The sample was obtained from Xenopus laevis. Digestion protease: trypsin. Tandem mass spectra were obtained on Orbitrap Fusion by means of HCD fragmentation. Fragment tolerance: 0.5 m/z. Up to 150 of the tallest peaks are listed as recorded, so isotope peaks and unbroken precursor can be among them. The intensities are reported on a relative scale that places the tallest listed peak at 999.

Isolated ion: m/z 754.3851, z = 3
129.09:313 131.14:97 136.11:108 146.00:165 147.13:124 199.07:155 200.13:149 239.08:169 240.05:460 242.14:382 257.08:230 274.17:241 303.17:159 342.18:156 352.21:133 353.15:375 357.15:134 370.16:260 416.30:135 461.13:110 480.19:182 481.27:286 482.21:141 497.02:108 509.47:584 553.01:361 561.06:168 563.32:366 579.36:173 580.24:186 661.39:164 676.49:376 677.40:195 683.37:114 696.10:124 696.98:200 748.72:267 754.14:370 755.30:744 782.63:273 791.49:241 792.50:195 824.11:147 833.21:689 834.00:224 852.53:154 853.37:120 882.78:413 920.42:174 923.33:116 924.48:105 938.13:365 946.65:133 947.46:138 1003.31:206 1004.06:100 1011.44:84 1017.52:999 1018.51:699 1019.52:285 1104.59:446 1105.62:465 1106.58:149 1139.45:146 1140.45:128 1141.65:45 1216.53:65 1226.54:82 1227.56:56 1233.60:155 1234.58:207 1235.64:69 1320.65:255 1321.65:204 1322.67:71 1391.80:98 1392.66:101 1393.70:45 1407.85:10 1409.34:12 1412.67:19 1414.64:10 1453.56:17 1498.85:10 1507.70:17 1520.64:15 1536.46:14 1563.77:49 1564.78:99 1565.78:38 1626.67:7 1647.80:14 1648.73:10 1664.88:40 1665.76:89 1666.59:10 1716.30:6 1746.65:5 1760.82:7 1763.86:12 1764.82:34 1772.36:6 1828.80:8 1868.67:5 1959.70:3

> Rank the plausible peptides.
{"QQLQVTGDASESPEDIFIRK": "99%"}

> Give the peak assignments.
* 147.13 = y1
* 303.17 = y2
* 416.30 = y3
* 563.32 = y4
* 676.49 = y5
* 791.49 = y6
* 920.42 = y7
* 1017.52 = y8
* 509.47 = y8++
* 1104.59 = y9
* 553.01 = y9++
* 1233.60 = y10
* 1320.65 = y11
* 1391.80 = y12
* 1563.77 = y14
* 782.63 = y14++
* 1664.88 = y15
* 833.21 = y15++
* 1763.86 = y16
* 882.78 = y16++
* 946.65 = y17++
* 1003.31 = y18++
* 257.08 = b2
* 370.16 = b3
* 129.09 = y1-H2O
* 824.11 = y15-H2O++
* 239.08 = b2-H2O
* 240.05 = b2-NH3
* 352.21 = b3-H2O
* 353.15 = b3-NH3
* 480.19 = b4-H2O
* 481.27 = b4-NH3
* 580.24 = b5-NH3
* 1011.44 = b10-NH3
* 1139.45 = b11-H2O
* 1226.54 = b12-H2O
* 342.18 = a3
* 579.36 = b11++ or b5-H2O
* 923.33 = b17++ or b9-H2O
* 748.72 = precursor-H2O+++
* 677.40 = y5 13C
* 1018.51 = y8 13C
* 1140.45 = b11-H2O 13C
* 1321.65 = y11 13C
* 1392.66 = y12 13C

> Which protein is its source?
Splicing factor Cactin (XELAEV_18009650mg, A0A974I0M7), residues 628 to 647; number of other genes with the same peptide: 1.

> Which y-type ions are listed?
y1, y2, y3, y4, y5, y6, y7, y8, y9, y10, y11, y12, y14, y15, y16, y17 and y18.

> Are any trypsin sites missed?
1: after R19.

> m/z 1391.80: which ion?
The ion y12 accounts for m/z 1391.80: the last 12 residues (ASESPEDIFIRK), charge 1+.